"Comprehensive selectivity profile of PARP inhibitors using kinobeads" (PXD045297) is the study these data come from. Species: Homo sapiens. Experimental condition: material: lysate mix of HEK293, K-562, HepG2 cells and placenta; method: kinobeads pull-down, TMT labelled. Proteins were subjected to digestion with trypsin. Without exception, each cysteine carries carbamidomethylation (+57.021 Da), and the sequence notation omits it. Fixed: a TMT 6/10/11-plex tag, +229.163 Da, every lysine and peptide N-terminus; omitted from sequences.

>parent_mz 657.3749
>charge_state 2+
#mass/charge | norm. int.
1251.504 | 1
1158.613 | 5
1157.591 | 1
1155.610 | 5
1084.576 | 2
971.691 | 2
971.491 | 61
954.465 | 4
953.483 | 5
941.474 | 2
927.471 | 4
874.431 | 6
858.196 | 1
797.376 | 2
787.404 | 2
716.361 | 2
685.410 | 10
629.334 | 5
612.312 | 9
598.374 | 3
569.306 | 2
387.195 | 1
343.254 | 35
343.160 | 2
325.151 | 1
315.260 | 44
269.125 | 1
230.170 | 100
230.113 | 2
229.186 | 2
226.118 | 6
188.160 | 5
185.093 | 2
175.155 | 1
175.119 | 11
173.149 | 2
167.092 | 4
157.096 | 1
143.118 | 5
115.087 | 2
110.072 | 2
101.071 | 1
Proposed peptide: IPSASPQTQR, 98%
Modifications: only the fixed ones
Chemical formula: C53[13C]4H97N16[15N]O18
Precursor mass error: +3.8 ppm
Explained intensity: 86%
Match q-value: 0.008
From protein: Mitogen-activated protein kinase kinase kinase 1 (MAP3K1, Q13233)
Protein's organism: Homo sapiens
Precursor neutral mass: 1312.735 Da
Order taken from the database: P6-Q9
Matched peaks: 101.071 -> Imm-Q, 157.096 -> int PS-CO, 175.119 -> y(1), 185.093 -> int PS, 226.118 -> int PQ, 230.113 -> int QT, 230.170 -> intact tag, 315.260 -> a(1), 343.160 -> int PSAS, 343.254 -> b(1), 387.195 -> y(3)-NH3, 598.374 -> b(4), 612.312 -> y(5)-NH3, 629.334 -> y(5), 685.410 -> b(5), 716.361 -> y(6), 787.404 -> y(7), 874.431 -> y(8), 953.483 -> y(9)-H2O, 954.465 -> y(9)-NH3, 971.491 -> y(9)